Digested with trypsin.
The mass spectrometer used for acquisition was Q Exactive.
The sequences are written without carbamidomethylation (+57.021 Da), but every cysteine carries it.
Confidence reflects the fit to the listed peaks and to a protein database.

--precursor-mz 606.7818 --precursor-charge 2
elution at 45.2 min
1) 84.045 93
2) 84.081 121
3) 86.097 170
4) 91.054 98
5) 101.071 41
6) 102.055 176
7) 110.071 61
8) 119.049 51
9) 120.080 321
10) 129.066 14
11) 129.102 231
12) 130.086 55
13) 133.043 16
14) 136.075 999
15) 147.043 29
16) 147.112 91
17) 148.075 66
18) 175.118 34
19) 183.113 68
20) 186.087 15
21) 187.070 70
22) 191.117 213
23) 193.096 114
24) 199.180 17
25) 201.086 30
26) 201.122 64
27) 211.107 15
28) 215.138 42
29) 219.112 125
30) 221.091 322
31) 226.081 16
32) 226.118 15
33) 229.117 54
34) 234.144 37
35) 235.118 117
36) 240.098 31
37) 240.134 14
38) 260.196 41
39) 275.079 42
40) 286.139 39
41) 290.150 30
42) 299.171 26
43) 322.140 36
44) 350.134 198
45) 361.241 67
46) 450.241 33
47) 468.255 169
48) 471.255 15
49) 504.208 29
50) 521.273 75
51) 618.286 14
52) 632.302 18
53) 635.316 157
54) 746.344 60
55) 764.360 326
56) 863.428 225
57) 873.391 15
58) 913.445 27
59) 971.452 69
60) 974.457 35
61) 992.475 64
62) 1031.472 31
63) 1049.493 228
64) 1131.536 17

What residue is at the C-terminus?
Lysine, symbol K.

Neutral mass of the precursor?
M = (m/z − 1.00728) × 2 = 1211.549 Da.

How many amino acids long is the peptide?
10 residues long.

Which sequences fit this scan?
YGEVENCTLK
P(correct): 0.99
Competing matches: nothing close

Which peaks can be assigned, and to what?
147.112 is y1, 260.196 is y2, 361.241 is y3, 521.273 is y4, 635.316 is y5, 764.360 is y6, 863.428 is y7, 992.475 is y8, 1049.493 is y9, 221.091 is b2, 350.134 is b3, 129.102 is y1-H2O, 130.086 is y1-NH3, 618.286 is y5-NH3, 746.344 is y6-H2O, 974.457 is y8-H2O, 1031.472 is y9-H2O, 193.096 is a2, 322.140 is a3, 187.070 is int(GE), 201.122 is int(EV-CO), 211.107 is int(EV-H2O), 215.138 is int(TL), 229.117 is int(EV), 275.079 is int(NC), 286.139 is int(GEV), 84.045 is imm. E-H2O, 84.081 is imm. K-NH3, 86.097 is imm. L/I, 102.055 is imm. E, 133.043 is imm. C(cam), 136.075 is imm. Y

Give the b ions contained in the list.
b2 and b3.

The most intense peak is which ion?
Identity of m/z 136.075: imm. Y - the immonium ion of tyrosine.

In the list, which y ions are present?
y1, y2, y3, y4, y5, y6, y7, y8 and y9.

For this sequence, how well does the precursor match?
Error -0.2 ppm vs. calculated m/z 606.7819.